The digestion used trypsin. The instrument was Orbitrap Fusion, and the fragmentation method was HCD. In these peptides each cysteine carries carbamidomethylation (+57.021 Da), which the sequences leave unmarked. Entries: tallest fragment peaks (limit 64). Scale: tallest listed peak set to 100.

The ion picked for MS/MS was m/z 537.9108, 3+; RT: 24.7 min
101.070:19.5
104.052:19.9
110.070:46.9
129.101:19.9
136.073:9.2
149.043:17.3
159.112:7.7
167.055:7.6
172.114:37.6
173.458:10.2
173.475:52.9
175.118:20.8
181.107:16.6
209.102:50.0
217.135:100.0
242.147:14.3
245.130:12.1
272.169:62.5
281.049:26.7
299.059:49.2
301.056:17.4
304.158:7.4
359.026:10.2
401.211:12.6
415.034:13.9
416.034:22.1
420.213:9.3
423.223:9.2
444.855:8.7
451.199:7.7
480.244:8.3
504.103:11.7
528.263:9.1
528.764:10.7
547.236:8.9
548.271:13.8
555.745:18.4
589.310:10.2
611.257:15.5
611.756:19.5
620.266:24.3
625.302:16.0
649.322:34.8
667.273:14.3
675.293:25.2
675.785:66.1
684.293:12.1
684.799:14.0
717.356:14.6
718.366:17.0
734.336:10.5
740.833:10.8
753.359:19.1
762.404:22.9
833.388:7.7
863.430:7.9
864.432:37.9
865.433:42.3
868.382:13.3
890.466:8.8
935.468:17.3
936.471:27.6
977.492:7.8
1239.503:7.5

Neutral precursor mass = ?
By the relation M = (m/z − 1.00728) × 3, M is 1610.711 Da.

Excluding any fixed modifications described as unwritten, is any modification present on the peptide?
No, nothing to report.

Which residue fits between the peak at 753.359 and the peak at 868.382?
Subtraction gives 115.023, which matches the residue mass of aspartate (D) (115.027).

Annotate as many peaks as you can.
a2 217.135 | y11-NH3²⁺ 675.785 | y2 272.169 | Imm-H 110.070 | y11-H2O²⁺ 675.293 | y10²⁺ 620.266 | y1 175.118 | Imm-M 104.052 | Imm-Q 101.070 | y10-NH3²⁺ 611.756 | y6 753.359 | y9²⁺ 555.745 | y5 625.302 | y10-H2O²⁺ 611.257 | y11²⁺+i 684.799 | y7 868.382 | y3 401.211 | y11²⁺ 684.293 | b2 245.130 | y12²⁺ 740.833 | y9-NH3²⁺ 547.236

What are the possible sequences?
MLQENQDQSHEPR
Probability correct: 0.99
Other candidates: none

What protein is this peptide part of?
PDZ and LIM domain protein 3 (H4Q32_020788, A0ABQ8M1J3), residues 285 to 297 (not unique: other genes encoding it, 1).

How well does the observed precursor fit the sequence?
The calculated m/z is 537.9108, so the error is -0.1 ppm.

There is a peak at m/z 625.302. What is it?
You are looking at y5 at m/z 625.302, which corresponds to the last 5 residues (SHEPR), charge 1+.